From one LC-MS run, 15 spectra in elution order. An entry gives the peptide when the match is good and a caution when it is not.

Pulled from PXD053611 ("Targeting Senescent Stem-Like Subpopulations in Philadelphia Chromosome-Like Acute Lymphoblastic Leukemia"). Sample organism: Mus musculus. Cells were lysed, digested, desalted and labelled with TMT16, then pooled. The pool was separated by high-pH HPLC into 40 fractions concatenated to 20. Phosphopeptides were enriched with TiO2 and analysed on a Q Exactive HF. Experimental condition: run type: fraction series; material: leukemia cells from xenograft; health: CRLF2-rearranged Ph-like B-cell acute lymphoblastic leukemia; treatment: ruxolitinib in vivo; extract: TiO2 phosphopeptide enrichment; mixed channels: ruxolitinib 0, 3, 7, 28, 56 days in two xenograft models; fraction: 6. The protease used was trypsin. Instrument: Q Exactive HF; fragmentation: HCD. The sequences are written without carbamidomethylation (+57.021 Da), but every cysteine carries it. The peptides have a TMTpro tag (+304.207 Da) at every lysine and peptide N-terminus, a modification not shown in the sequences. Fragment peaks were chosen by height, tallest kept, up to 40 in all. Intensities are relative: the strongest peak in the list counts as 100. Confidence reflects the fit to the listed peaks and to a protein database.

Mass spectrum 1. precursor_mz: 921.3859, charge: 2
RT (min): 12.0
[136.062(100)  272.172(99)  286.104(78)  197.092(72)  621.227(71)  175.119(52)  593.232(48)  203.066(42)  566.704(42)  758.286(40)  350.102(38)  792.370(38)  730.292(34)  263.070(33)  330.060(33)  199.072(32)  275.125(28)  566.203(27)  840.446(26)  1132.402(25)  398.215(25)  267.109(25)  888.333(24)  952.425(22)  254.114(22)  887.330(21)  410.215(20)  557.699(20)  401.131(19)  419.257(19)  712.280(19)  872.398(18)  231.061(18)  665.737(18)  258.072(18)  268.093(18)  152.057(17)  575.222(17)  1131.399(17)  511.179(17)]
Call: NEEDEGHSNSS(+79.97)PR
Est. probability: 0.70
Competing matches: NEEDEGHS(+79.97)NSSPR (0.10); NEEDEGHSNS(+79.97)SPR (0.10)
The site of the modification is ambiguous.
Interpreted peaks (first sequence): 175.119 -> y1+; 272.172 -> y2+; 419.257 -> b1+; 792.370 -> b4+; 872.398 -> precursor-H3PO4++; 952.425 -> y9-H3PO4+

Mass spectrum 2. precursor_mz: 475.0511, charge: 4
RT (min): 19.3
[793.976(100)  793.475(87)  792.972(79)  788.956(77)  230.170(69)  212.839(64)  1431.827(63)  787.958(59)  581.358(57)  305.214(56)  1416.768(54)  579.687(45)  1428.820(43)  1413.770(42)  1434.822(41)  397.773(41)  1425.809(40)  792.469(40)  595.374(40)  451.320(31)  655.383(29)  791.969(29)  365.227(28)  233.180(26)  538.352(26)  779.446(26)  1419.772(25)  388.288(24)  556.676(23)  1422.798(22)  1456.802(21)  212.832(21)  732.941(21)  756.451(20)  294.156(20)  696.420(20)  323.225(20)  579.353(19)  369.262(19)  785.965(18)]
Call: KGPGRPTGSK
Est. probability: 0.99
Interpreted peaks: 305.214 -> cleaved tag; 369.262 -> b1++; 397.773 -> b2++; 451.320 -> y1+; 538.352 -> y2+; 595.374 -> y3+; 696.420 -> y4+; 793.475 -> y5+

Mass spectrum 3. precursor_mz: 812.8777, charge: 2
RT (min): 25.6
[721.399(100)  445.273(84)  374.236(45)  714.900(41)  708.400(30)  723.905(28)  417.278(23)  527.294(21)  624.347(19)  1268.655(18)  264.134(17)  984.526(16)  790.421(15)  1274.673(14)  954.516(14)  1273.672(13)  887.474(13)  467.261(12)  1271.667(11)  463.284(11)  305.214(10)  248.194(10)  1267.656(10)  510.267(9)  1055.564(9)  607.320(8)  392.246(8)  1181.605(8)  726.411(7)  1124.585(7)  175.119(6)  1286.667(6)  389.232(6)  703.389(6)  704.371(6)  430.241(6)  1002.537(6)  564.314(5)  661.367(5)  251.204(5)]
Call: S(+79.97)APPS(+79.97)PPPPGTR
Est. probability: 0.99
Interpreted peaks: 175.119 -> y1+; 305.214 -> cleaved tag; 430.241 -> y4+; 445.273 -> b2-H3PO4+; 510.267 -> y5-NH3+; 527.294 -> y5+; 607.320 -> y6-NH3+; 624.347 -> y6+; 703.389 -> y7-H2O+; 704.371 -> y7-NH3+; 721.399 -> y7+; 790.421 -> y8-H3PO4+; 887.474 -> y9-H3PO4+; 984.526 -> y10-H3PO4+; 1055.564 -> y11-H3PO4+

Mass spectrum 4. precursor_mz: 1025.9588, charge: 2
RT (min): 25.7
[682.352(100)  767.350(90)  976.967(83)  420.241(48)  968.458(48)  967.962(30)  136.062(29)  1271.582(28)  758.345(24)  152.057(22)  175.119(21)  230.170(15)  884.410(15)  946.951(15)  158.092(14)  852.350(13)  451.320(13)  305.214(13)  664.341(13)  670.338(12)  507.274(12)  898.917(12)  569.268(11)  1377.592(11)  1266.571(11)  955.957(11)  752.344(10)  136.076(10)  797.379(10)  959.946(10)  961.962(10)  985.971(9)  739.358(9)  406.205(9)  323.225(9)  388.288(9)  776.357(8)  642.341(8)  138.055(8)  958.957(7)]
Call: DSYS(+79.97)SSRSDLYSSGR
Est. probability: 0.35
Competing matches: DSYSS(+79.97)SRSDLYSSGR (0.30); DSYSSS(+79.97)RSDLYSSGR (0.30)
The site of the modification is ambiguous.
Interpreted peaks (first sequence): 136.076 -> Imm-Y; 158.092 -> y1-NH3+; 175.119 -> y1+; 305.214 -> cleaved tag; 406.205 -> y4+; 420.241 -> b1+; 507.274 -> b2+; 569.268 -> y5+; 642.341 -> a3+; 664.341 -> y6-H2O+; 670.338 -> b3+; 682.352 -> y6+; 739.358 -> b4-H3PO4+; 767.350 -> y14-H3PO4++; 797.379 -> y7+; 884.410 -> y8+; 976.967 -> precursor-H3PO4++; 1271.582 -> b9-H3PO4+

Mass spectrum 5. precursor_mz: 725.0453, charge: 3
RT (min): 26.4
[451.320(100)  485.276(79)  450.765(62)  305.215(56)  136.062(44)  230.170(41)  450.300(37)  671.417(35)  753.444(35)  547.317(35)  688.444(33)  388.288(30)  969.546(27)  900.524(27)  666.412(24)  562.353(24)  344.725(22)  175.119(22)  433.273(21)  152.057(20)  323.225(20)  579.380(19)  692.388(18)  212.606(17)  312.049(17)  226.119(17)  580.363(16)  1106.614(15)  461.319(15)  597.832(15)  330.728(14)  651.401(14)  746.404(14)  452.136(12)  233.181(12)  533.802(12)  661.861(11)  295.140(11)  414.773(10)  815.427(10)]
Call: RLNPDS(+79.97)PQQSSQK
Est. probability: 0.99
Interpreted peaks: 226.119 -> internal PQ; 305.215 -> cleaved tag; 344.725 -> b3++; 450.765 -> b5++; 451.320 -> y1+; 461.319 -> b1+; 485.276 -> b6-H3PO4++; 533.802 -> b7-H3PO4++; 562.353 -> y2-NH3+; 579.380 -> y2+; 597.832 -> b8-H3PO4++; 661.861 -> b9-H3PO4++; 666.412 -> y3+; 671.417 -> b3-NH3+; 688.444 -> b3+; 692.388 -> precursor-H3PO4+++; 753.444 -> y4+; 900.524 -> b5+; 969.546 -> b6-H3PO4+; 1106.614 -> y7+

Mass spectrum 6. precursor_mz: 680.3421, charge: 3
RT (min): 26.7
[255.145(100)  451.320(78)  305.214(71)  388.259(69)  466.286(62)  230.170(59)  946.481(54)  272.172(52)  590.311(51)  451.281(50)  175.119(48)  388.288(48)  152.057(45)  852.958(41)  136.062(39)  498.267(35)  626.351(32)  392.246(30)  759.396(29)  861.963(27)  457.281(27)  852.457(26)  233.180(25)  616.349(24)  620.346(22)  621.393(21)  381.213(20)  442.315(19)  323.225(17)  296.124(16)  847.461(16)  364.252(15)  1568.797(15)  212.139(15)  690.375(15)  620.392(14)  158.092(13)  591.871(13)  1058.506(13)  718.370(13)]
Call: SM(+15.99)DQLDSS(+79.97)PARK
Est. probability: 0.55
Competing matches: SM(+15.99)DQLDS(+79.97)SPARK (0.30)
The site of the modification is ambiguous.
Interpreted peaks (first sequence): 305.214 -> cleaved tag; 364.252 -> a1+; 388.259 -> y4++; 392.246 -> b1+; 451.320 -> y1+; 466.286 -> y6-H3PO4++; 590.311 -> b3-CH4SO+; 718.370 -> b4-CH4SO+; 946.481 -> b6-CH4SO+

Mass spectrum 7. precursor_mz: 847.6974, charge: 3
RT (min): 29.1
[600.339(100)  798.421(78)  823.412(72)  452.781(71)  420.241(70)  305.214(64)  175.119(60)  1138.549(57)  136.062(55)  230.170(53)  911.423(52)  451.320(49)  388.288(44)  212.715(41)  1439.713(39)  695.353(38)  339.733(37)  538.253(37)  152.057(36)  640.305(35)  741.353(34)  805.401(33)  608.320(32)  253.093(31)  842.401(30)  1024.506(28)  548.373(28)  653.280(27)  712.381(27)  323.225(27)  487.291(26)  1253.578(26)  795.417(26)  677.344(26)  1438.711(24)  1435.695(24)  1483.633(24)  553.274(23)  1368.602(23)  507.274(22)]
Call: DSTSQHDDDNIS(+79.97)TTSGFSSR
Est. probability: 0.90
Competing matches: DSTSQHDDDNIST(+79.97)TSGFSSR (0.05)
The site of the modification is ambiguous.
Interpreted peaks (first sequence): 175.119 -> y1+; 253.093 -> internal HD; 305.214 -> cleaved tag; 420.241 -> b1+; 507.274 -> b2+; 538.253 -> b7++; 553.274 -> y5+; 608.320 -> b3+; 640.305 -> y6+; 653.280 -> b9++; 677.344 -> b4-H2O+; 695.353 -> b4+; 741.353 -> y7+; 795.417 -> a5+; 805.401 -> b5-H2O+; 823.412 -> b5+; 842.401 -> y8+; 911.423 -> y9-H3PO4+; 1024.506 -> y10-H3PO4+; 1138.549 -> y11-H3PO4+; 1253.578 -> y12-H3PO4+; 1368.602 -> y13-H3PO4+; 1483.633 -> y14-H3PO4+

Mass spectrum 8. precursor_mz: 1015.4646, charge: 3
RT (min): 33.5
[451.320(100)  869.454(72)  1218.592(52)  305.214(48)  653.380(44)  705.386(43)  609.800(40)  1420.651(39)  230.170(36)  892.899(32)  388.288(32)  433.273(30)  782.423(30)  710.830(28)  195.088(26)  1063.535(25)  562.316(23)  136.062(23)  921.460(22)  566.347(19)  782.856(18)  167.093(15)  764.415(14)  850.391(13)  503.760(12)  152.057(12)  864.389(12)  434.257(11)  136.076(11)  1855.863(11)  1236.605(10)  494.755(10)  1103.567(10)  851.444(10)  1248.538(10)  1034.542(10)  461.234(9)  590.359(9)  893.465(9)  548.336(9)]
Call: ERDSELS(+79.97)DSDSGYGVGHSESDK
Est. probability: 0.70
Competing matches: ERDSELSDS(+79.97)DSGYGVGHSESDK (0.25)
The site of the modification is ambiguous.
Interpreted peaks (first sequence): 136.076 -> Imm-Y; 167.093 -> internal GH-CO; 195.088 -> internal GH; 305.214 -> cleaved tag; 434.257 -> b1+; 451.320 -> y1+; 461.234 -> b5++; 494.755 -> y6-H2O++; 503.760 -> y6++; 548.336 -> y2-H2O+; 566.347 -> y2+; 590.359 -> b2+; 609.800 -> b8-H3PO4++; 653.380 -> y3+; 705.386 -> b3+; 710.830 -> b10-H3PO4++; 764.415 -> y4-H2O+; 782.423 -> y4+; 782.856 -> b12-H3PO4++; 851.444 -> y5-H2O+; 864.389 -> b13-H3PO4++; 869.454 -> y5+; 892.899 -> b14-H3PO4++; 893.465 -> a5+; 921.460 -> b5+; 1034.542 -> b6+; 1063.535 -> y7+; 1103.567 -> b7-H3PO4+; 1218.592 -> b8-H3PO4+; 1248.538 -> b21-H3PO4++; 1420.651 -> b10-H3PO4+

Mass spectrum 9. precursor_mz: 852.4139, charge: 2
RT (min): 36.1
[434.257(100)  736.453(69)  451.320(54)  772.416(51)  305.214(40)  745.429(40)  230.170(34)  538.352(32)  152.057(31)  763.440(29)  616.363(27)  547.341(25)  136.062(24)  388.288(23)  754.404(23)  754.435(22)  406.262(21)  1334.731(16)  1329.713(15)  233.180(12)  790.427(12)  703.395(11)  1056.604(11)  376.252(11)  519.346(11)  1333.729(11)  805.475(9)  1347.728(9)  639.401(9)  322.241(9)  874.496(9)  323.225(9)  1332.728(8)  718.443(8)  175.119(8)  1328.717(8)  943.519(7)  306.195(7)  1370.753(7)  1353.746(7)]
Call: EIS(+79.97)SS(+79.97)PTSK
Est. probability: 0.60
Competing matches: EISS(+79.97)S(+79.97)PTSK (0.35)
The site of the modification is ambiguous.
Interpreted peaks (first sequence): 305.214 -> cleaved tag; 406.262 -> a1+; 434.257 -> b1+; 451.320 -> y1+; 519.346 -> a2+; 538.352 -> y2+; 547.341 -> b2+; 616.363 -> b3-H3PO4+; 639.401 -> y3+; 703.395 -> b4-H3PO4+; 718.443 -> y4-H2O+; 736.453 -> y4+; 805.475 -> y5-H3PO4+

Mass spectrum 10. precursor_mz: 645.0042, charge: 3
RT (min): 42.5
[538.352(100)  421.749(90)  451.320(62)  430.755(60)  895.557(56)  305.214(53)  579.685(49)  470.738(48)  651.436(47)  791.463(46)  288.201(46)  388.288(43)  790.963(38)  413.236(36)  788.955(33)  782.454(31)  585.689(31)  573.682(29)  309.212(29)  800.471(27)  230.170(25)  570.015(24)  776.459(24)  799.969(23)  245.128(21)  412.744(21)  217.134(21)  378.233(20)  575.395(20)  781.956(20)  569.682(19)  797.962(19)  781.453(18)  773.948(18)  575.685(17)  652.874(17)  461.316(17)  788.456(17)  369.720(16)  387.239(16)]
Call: RRSS(+79.97)S(+79.97)PFLSK
Est. probability: 0.65
Competing matches: RRS(+79.97)SS(+79.97)PFLSK (0.30)
The site of the modification is ambiguous.
Interpreted peaks (first sequence): 305.214 -> cleaved tag; 309.212 -> b2++; 387.239 -> b4-H3PO4++; 451.320 -> y1+; 461.316 -> b1+; 470.738 -> b5-H3PO4++; 538.352 -> y2+; 651.436 -> y3+; 895.557 -> y5+

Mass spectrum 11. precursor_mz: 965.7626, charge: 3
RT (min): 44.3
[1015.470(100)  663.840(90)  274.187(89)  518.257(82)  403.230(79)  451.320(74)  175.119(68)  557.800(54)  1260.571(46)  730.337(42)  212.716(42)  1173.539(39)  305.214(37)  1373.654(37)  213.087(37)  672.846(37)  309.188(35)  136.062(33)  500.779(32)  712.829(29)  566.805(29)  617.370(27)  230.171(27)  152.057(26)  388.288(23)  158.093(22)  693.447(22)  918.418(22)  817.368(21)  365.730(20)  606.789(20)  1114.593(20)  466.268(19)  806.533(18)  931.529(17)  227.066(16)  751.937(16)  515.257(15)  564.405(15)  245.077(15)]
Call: SRS(+79.97)LSNS(+79.97)NPDISGTPTSPDDEVR
Est. probability: 0.65
Competing matches: S(+79.97)RSLSNS(+79.97)NPDISGTPTSPDDEVR (0.30)
The site of the modification is ambiguous.
Interpreted peaks (first sequence): 158.093 -> y1-NH3+; 175.119 -> y1+; 213.087 -> internal PD; 227.066 -> internal DE-H2O; 245.077 -> internal DE; 274.187 -> y2+; 305.214 -> cleaved tag; 309.188 -> b3-H3PO4++; 365.730 -> b4-H3PO4++; 403.230 -> y3+; 466.268 -> b6-H3PO4++; 515.257 -> b6++; 518.257 -> y4+; 606.789 -> b8-H3PO4++; 617.370 -> b3-H3PO4+; 712.829 -> b10-H3PO4++; 730.337 -> y6+; 817.368 -> y7+; 918.418 -> y8+; 931.529 -> b6-H3PO4+; 1015.470 -> y9+; 1173.539 -> y11+; 1260.571 -> y12+; 1373.654 -> y13+

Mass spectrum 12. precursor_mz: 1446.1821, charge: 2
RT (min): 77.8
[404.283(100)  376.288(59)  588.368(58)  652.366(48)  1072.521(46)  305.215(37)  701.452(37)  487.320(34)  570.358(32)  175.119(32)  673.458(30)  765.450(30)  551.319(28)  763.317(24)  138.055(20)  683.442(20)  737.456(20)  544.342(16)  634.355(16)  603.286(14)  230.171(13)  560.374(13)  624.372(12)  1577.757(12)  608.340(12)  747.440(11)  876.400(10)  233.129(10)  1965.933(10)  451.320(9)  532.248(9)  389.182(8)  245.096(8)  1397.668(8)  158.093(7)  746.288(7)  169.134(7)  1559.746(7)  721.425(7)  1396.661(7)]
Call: VM(+15.99)TIPYQPM(+15.99)PASS(+79.97)PVICAGGQDR
Est. probability: 0.85
Competing matches: VM(+15.99)TIPYQPM(+15.99)PAS(+79.97)SPVICAGGQDR (0.10)
The site of the modification is ambiguous.
Interpreted peaks (first sequence): 158.093 -> y1-NH3+; 175.119 -> y1+; 245.096 -> internal PM(+15.99); 305.215 -> cleaved tag; 376.288 -> a1+; 389.182 -> internal PYQ; 404.283 -> b1+; 487.320 -> b2-CH4SO+; 532.248 -> y5+; 551.319 -> b2+; 588.368 -> b3-CH4SO+; 603.286 -> y6+; 624.372 -> a3+; 634.355 -> b3-H2O+; 652.366 -> b3+; 701.452 -> b4-CH4SO+; 737.456 -> a4+; 746.288 -> y7-NH3+; 747.440 -> b4-H2O+; 763.317 -> y7+; 765.450 -> b4+; 876.400 -> y8+; 1072.521 -> y10+; 1396.661 -> y14-H3PO4+; 1397.668 -> y14-H3PO4+ 13C

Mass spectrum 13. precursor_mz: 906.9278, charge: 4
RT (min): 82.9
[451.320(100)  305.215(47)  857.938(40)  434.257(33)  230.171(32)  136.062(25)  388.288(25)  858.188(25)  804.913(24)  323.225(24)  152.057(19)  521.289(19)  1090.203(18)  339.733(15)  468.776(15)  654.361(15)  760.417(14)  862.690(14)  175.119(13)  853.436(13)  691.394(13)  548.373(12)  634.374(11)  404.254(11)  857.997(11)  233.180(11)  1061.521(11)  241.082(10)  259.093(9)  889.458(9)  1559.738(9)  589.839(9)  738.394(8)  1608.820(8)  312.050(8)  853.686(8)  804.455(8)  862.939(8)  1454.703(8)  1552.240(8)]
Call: ESLGS(+79.97)EEES(+79.97)GKDWDELEEEARK
Est. probability: 0.99
Interpreted peaks: 241.082 -> internal EE-H2O; 259.093 -> internal EE; 305.215 -> cleaved tag; 339.733 -> y3++; 404.254 -> y4++; 434.257 -> b1+; 451.320 -> y1+; 468.776 -> y5++; 521.289 -> b2+; 589.839 -> y7++; 634.374 -> b3+; 654.361 -> y8++; 691.394 -> b4+; 738.394 -> y13+++; 760.417 -> b5-H3PO4+; 804.913 -> y10++; 889.458 -> b6-H3PO4+; 1608.820 -> y10+

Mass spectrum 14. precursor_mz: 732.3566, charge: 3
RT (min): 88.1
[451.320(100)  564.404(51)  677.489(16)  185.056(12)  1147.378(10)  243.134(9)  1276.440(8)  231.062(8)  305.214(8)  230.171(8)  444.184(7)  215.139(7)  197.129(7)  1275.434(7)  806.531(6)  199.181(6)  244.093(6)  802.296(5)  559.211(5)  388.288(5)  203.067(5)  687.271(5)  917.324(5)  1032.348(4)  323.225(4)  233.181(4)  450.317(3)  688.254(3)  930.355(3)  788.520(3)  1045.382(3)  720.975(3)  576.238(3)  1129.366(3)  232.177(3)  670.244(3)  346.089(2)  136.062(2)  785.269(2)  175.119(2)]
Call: LLLTRFVFCS(+79.97)AT(+79.97)M(+15.99)R
Est. probability: 0.30
Competing matches: T(+79.97)SCHRWICREHLR (0.10)
More than one peptide fits the precursor and some of the fragments.
Interpreted peaks (first sequence): 175.119 -> y1+; 305.214 -> cleaved tag; 451.320 -> b5++; 1129.366 -> y8-H2O+; 1147.378 -> y8+; 1276.440 -> y9-H2O+

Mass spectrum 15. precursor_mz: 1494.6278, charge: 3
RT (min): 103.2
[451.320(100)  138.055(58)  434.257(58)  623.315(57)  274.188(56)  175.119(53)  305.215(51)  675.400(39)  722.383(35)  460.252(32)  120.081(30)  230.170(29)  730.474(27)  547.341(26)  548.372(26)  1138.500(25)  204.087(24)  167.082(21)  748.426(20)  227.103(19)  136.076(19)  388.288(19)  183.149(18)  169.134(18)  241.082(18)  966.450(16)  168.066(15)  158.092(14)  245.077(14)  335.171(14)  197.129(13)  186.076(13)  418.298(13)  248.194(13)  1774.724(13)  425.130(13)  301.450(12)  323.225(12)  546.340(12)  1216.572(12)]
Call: EIQNM(+15.99)DDNIDETYGVNVQFES(+79.97)DEEEGDEDVYGEVR
Est. probability: 0.35
Competing matches: EIQNM(+15.99)DDNIDETY(+79.97)GVNVQFESDEEEGDEDVYGEVR (0.30); EIQNM(+15.99)DDNIDET(+79.97)YGVNVQFESDEEEGDEDVYGEVR (0.20)
The site of the modification is ambiguous.
Interpreted peaks (first sequence): 120.081 -> Imm-F; 136.076 -> Imm-Y; 158.092 -> y1-NH3+; 175.119 -> y1+; 245.077 -> internal DE; 274.188 -> y2+; 305.215 -> cleaved tag; 434.257 -> b1+; 460.252 -> y4+; 547.341 -> b2+; 623.315 -> y5+; 675.400 -> b3+; 722.383 -> y6+; 966.450 -> y8+; 1138.500 -> y10+; 1216.572 -> b8-CH4SO+